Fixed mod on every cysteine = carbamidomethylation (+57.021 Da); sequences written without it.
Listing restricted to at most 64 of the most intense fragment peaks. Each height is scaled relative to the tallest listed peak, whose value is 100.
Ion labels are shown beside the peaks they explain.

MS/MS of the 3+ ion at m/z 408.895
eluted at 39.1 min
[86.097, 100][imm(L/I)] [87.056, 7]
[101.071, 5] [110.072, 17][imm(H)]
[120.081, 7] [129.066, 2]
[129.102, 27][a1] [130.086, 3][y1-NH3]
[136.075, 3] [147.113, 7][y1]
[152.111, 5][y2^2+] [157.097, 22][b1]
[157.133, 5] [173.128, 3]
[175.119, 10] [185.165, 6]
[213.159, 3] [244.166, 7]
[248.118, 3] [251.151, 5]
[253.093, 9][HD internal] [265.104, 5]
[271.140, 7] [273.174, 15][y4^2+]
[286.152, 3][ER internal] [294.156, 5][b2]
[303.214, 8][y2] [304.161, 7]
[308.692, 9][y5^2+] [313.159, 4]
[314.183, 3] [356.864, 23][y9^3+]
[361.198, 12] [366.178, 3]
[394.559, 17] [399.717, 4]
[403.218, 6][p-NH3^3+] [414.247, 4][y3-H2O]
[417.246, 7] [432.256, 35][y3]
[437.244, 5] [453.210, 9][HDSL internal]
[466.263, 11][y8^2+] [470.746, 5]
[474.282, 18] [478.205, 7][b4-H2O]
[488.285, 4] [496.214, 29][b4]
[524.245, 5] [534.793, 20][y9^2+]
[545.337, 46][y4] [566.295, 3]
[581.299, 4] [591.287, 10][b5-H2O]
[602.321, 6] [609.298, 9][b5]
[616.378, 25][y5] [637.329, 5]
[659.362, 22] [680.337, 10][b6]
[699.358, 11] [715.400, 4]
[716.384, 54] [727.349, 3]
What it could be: {"(carb)-LHDSLAIERK": "99%"}
Mods: carbamylation on the N-terminus; Theoretical neutral mass: 1223.6622 Da; Intensity explained: 63%; Bonds covered: 8 of 9; Species: Homo sapiens; Measured neutral mass: 1223.663 Da

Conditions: Species sampled: Homo sapiens. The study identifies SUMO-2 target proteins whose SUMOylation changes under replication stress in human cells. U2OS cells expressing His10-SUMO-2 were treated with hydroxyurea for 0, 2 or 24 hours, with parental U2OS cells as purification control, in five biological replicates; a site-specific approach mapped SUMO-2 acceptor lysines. Sample details: strain: U2OS; treatment: hydroxyurea; time: 24 h; extract: His10-SUMO-2 conjugate purification (denaturing). Enzymatic digestion was performed using trypsin. Fragmentation method: HCD.